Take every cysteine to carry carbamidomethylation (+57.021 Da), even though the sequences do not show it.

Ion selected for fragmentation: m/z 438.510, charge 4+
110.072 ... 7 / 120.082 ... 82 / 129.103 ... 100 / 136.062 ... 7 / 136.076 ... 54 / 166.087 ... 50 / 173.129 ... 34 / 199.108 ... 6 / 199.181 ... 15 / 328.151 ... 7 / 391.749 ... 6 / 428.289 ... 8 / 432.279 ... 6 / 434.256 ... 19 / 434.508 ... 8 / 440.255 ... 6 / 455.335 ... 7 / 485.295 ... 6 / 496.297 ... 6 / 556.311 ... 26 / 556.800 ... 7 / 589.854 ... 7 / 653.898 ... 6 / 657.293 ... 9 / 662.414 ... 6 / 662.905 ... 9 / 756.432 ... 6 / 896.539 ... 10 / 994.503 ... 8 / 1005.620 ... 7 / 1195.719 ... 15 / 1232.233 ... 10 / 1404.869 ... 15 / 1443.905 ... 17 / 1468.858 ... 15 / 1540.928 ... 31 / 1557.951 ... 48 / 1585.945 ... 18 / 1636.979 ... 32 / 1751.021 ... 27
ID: NDKKKGPKVTVKVYF (confidence 90%)
Mods: none; Formula: C82H135N21O21; Monoisotopic mass: 1750.0141 Da; Intensity explained: 58%; Backbone bonds with an ion: 6 of 14; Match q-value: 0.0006; Precursor neutral mass: 1750.011 Da; Order not shown by the fragments: D2-K8, T10-V11, V13-Y14
Explained peaks: 120.082 immonium F, 136.076 immonium Y, 166.087 y_1, 428.289 int KVTV, 434.256 prec-17^4, 434.508 prec-17^4 13C, 440.255 b_8-17^2, 556.311 y_4, 589.854 b_11-17^2, 653.898 b_12-17^2, 662.414 b_12^2, 756.432 y_6, 896.539 b_8, 1195.719 b_11, 1404.869 b_13-18, 1557.951 a_14, 1585.945 b_14, 1636.979 y_14, 1751.021 prec

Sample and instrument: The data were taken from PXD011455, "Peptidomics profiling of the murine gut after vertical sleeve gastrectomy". This one is from Mus musculus. Recorded for this sample: extract: 80% acetonitrile supernatant, HLB solid phase extraction, reduced and alkylated peptides. The experiment did not involve protease digestion of the sample. The measurements were made on Q Exactive.